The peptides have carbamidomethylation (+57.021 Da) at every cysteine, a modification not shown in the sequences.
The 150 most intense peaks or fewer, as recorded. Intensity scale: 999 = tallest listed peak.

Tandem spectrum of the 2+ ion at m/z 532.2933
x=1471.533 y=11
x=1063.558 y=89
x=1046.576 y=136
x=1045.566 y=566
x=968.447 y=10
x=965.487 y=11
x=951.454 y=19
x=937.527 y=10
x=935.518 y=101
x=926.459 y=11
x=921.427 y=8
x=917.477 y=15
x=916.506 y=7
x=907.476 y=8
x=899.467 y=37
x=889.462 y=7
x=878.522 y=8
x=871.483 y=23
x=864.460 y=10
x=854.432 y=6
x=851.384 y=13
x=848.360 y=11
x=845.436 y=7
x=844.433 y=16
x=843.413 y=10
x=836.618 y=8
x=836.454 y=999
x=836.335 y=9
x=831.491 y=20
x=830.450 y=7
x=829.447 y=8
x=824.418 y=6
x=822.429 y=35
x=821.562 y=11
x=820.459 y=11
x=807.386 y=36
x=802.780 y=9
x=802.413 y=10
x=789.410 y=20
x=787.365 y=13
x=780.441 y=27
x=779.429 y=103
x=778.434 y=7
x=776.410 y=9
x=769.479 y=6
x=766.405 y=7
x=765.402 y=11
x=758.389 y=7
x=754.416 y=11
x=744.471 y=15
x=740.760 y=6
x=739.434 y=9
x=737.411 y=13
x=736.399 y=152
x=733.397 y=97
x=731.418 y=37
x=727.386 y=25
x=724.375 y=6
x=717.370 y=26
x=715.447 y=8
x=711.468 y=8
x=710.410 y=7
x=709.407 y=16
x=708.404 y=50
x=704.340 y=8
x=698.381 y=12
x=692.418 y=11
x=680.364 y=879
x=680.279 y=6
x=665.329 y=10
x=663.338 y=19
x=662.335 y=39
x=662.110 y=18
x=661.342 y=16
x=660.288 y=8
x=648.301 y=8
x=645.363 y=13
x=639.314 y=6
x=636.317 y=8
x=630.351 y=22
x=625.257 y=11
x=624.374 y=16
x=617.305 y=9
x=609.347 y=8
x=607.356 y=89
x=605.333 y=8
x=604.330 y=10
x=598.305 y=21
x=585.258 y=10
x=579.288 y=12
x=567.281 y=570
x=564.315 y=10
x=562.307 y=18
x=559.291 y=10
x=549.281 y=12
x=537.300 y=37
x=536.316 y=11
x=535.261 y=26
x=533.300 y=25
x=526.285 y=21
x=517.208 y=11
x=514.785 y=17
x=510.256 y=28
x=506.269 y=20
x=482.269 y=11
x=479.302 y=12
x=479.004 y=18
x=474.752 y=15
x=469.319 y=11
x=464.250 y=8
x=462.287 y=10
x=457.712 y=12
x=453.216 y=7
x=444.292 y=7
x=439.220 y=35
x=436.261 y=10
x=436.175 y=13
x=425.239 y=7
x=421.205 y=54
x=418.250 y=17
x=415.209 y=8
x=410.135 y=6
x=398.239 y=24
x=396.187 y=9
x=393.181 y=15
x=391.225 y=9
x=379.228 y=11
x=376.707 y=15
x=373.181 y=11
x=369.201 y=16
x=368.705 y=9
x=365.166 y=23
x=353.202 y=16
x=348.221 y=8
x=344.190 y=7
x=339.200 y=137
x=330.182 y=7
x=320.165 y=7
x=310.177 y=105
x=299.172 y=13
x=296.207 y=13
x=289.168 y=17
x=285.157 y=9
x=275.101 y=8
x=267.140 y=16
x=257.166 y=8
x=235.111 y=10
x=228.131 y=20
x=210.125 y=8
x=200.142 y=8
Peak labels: y2 +YK 310.177, y3 +E 439.220, y4 +A 510.256, y5 +G 567.281, y6 +L 680.364, y7 +V 779.429, y8 +G 836.454, y9 +V 935.518, b2 +QV 228.131, b3 +G 285.157, b8 754.416, b9 +Y 917.477, y3-18 421.205, b2-18 210.125, b5-18 479.302, b6-18 536.316, b6-17 537.300, b7-18 607.356, b8-18 736.399, b9-18 899.467, a2 200.142, a3 257.166
Top candidate: QVGVLGAEYK (confidence 99%)
Modified residues: none | Molecular formula: C48H78N12O15 | Calculated mass: 1062.5710 Da | Bonds covered: 9 of 9 | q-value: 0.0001 | Stretches of unproven order: none

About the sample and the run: The biological material was derived from Phytophthora nicotianae. Recorded for this sample: material: zoospore flagella membrane fraction; time: zoospore stage; medium: V8 liquid medium, then 2% water agar for 7 days, zoospores released in water; extract: membrane-enriched (Mem-PER), SDS-PAGE gel band in-gel tryptic digest. Cleaved with trypsin. The instrument in this experiment was timsTOF Pro.